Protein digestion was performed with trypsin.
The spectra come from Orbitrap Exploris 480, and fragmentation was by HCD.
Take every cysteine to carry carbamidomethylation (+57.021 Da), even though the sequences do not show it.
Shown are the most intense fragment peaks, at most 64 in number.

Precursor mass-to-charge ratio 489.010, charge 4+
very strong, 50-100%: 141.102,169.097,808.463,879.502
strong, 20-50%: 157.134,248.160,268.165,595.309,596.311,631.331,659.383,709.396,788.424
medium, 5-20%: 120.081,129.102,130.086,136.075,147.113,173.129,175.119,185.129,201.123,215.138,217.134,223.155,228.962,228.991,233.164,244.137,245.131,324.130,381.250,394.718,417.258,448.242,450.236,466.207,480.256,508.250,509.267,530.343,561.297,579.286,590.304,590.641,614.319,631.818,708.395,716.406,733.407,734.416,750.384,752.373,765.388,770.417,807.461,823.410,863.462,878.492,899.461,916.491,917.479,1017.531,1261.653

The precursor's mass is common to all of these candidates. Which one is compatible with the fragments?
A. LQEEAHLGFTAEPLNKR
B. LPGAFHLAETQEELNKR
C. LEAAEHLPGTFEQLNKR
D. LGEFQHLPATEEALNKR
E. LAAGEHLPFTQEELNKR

Option E.

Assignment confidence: 99%
Labelled peaks: 175.119 is y1, 417.258 is y3, 530.343 is y4, 659.383 is y5, 788.424 is y6, 394.718 is y6^2, 916.491 is y7, 1017.531 is y8, 509.267 is y8^2, 1261.653 is y10, 631.331 is y10^2, 590.304 is y15^3, 185.129 is b2, 579.286 is b6, 770.417 is y6-18, 899.461 is y7-17, 450.236 is y7-17^2, 157.134 is a2, 324.130 is int GEH, 120.081 is immonium F, 590.641 is y15^3 isotope